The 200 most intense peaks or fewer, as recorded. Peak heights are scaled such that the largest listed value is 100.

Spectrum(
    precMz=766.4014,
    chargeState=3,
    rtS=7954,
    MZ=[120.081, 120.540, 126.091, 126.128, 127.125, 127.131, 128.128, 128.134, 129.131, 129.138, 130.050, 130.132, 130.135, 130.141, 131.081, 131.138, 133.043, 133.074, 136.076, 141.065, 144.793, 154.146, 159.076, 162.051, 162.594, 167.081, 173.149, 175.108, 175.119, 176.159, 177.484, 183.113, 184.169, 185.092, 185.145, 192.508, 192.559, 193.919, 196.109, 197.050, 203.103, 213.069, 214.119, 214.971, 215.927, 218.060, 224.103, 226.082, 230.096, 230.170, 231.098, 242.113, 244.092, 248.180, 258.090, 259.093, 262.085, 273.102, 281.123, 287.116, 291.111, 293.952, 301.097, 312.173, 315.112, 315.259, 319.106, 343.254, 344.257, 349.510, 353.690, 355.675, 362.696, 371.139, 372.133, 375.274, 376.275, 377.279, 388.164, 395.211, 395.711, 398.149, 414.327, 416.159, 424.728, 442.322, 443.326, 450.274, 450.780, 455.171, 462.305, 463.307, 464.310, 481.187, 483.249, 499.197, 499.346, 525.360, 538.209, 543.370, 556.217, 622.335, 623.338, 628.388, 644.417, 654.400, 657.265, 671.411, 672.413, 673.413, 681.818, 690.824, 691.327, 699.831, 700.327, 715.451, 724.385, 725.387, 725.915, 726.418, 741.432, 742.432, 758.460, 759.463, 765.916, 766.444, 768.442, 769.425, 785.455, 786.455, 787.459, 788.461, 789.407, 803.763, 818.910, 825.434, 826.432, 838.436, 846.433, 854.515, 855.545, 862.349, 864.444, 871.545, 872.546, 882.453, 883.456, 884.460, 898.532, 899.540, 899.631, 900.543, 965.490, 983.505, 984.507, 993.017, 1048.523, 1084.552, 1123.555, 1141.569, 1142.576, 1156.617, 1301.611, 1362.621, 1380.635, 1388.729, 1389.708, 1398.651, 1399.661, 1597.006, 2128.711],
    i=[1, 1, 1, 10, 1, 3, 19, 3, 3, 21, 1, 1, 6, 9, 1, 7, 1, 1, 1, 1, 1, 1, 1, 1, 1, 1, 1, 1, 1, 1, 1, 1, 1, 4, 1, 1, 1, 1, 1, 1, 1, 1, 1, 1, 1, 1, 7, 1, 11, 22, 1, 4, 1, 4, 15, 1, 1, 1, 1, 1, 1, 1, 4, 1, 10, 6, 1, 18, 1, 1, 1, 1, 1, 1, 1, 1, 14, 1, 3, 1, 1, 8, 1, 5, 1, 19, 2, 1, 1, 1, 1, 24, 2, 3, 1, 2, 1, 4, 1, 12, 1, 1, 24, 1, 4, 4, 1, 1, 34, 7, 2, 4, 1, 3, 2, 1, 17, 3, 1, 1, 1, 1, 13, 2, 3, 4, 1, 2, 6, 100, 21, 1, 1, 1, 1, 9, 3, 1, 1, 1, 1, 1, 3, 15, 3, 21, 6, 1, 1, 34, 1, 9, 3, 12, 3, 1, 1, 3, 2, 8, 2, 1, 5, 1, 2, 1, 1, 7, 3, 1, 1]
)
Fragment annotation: reporter ion (126.128) | reporter ion (127.125) | reporter ion (127.131) | reporter ion (128.128) | reporter ion (128.134) | reporter ion (129.131) | reporter ion (129.138) | reporter ion (130.132) | reporter ion (130.135) | reporter ion (130.141) | GT-CO internal (131.081) | reporter ion (131.138) | immonium C(cam) (133.043) | GT-H2O internal (141.065) | GT internal (159.076) | TT-CO internal (175.108) | TT-H2O internal (185.092) | TT internal (203.103) | C[Carbamidomethyl]G internal (218.060) | EN-H2O internal (226.082) | PC[Carbamidomethyl]-CO internal (230.096) | whole tag (230.170) | TE internal (231.098) | EN internal (244.092) | PC[Carbamidomethyl] internal (258.090) | PC[Carbamidomethyl] internal isotope (259.093) | TC[Carbamidomethyl] internal (262.085) | C[Carbamidomethyl]GT-H2O internal (301.097) | y3^2 (312.173) | PC[Carbamidomethyl]G internal (315.112) | a1 (315.259) | C[Carbamidomethyl]GT internal (319.106) | b1 (343.254) | b1 isotope (344.257) | y4-H2O^2 (353.690) | y4^2 (362.696) | y1 (376.275) | y1 isotope (377.279) | a2 (414.327) | PC[Carbamidomethyl]GT internal (416.159) | b2 (442.322) | b2 isotope (443.326) | y2 (463.307) | y2 isotope (464.310) | y7-H2O^2 (483.249) | b3-H2O (525.360) | b3 (543.370) | y3 (623.338) | a4 (644.417) | b4-H2O (654.400) | b4 (672.413) | b4 isotope (673.413) | y11-H2O^2 (690.824) | y11-H2O^2 isotope (691.327) | y11^2 (699.831) | y11^2 isotope (700.327) | y4 (724.385) | y4 isotope (725.387) | a5 (758.460) | a5 isotope (759.463) | b5-H2O (768.442) | b5-NH3 (769.425) | b5 (786.455) | b5 isotope (787.459) | b5 2nd isotope (788.461) | y5 (825.434) | y5 isotope (826.432) | y6-H2O (864.444) | a6 (871.545) | a6 isotope (872.546) | y6 (882.453) | y6 isotope (883.456) | y6 2nd isotope (884.460) | b6 (899.540) | b6 isotope (900.543) | y7-H2O (965.490) | y7 (983.505) | y7 isotope (984.507) | y8 (1084.552) | y9-H2O (1123.555) | y9 (1141.569) | y9 isotope (1142.576) | b8 (1156.617) | y10 (1301.611) | y11-H2O (1380.635) | y11 (1398.651) | y11 isotope (1399.661)
Proposed sequence: [TMT6plex]-IVTENIPC[Carbamidomethyl]GTTGTTC[Carbamidomethyl]SK[TMT6plex]
Chance of being right: 0.99
Could also be: none close
Calculated monoisotopic mass: 2296.1809 Da
Precursor mass error: +0.7 ppm
Cleavages seen: 16 of 16
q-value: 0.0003
Neutral mass: 2296.182 Da

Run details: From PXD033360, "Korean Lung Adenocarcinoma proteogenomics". Sample source (organism): Homo sapiens. The sample: material: lung tissue; clinical group: never-smoker lung adenocarcinoma without EGFR or ALK alteration; extract: tryptic peptides, high-pH reversed-phase fraction, global proteome; fraction: 22. The proteins underwent trypsin digestion. Instrument = Q Exactive; fragmentation = HCD.